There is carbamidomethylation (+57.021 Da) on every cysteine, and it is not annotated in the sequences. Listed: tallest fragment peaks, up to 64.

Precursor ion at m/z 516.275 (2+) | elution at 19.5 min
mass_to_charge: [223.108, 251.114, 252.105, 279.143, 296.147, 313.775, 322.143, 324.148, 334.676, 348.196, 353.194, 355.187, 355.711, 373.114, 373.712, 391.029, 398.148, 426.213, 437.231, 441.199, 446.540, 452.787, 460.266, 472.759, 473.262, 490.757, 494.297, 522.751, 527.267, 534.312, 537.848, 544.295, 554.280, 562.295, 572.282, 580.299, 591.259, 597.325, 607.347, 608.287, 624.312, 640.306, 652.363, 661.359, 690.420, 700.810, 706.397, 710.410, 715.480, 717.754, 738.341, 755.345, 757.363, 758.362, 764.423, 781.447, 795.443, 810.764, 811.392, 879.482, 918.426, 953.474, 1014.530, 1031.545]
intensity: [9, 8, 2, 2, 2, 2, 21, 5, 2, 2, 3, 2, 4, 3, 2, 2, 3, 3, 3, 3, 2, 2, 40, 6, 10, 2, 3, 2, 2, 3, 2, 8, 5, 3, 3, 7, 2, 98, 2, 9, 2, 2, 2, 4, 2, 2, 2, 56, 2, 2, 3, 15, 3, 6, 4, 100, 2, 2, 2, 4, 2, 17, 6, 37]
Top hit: no reliable match

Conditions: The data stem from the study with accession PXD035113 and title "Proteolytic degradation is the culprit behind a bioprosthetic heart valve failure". The sample comes from Homo sapiens. Protein digestion was performed with trypsin. MS instrument: maXis.